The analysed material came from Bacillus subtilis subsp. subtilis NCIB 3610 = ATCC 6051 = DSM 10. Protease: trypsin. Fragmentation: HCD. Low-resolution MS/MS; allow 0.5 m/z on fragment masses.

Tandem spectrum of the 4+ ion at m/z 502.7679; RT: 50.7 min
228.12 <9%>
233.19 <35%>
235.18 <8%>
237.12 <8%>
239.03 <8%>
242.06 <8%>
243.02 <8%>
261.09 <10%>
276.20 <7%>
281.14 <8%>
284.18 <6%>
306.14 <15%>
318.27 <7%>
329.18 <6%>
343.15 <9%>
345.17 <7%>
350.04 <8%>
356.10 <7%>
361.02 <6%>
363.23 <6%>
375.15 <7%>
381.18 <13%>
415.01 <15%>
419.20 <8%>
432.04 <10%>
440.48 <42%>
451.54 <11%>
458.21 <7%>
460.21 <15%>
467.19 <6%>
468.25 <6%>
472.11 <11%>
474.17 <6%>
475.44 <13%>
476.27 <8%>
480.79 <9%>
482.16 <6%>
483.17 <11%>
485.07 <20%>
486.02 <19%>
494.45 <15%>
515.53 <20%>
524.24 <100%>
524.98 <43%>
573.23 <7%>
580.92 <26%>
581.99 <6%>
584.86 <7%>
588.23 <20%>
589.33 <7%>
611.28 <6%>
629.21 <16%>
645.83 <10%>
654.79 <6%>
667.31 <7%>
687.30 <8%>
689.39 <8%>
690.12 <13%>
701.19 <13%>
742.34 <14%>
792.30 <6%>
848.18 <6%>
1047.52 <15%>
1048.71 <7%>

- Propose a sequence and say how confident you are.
  1. VQDMGGLFIPAHIFTPHK (prob. 99%)

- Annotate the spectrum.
  284.18	y2
381.18	y3
482.16	y4
629.21	y5
742.34	y6
440.48	y7^2
1047.52	y9
524.24	y9^2
580.92	y10^2
228.12	b2
343.15	b3
474.17	b4
588.23	b6
701.19	b7
611.28	y5-H2O
589.33	b6 isotope
1048.71	y9 isotope

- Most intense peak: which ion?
  The ion observed at m/z 524.24 is y9^2. It represents the last 9 residues (PAHIFTPHK), charge 2+.

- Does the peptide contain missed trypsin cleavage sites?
  None present.

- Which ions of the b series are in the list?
  b2, b3, b4, b6 and b7.

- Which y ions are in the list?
  y2, y3, y4, y5, y6, y7, y9 and y10.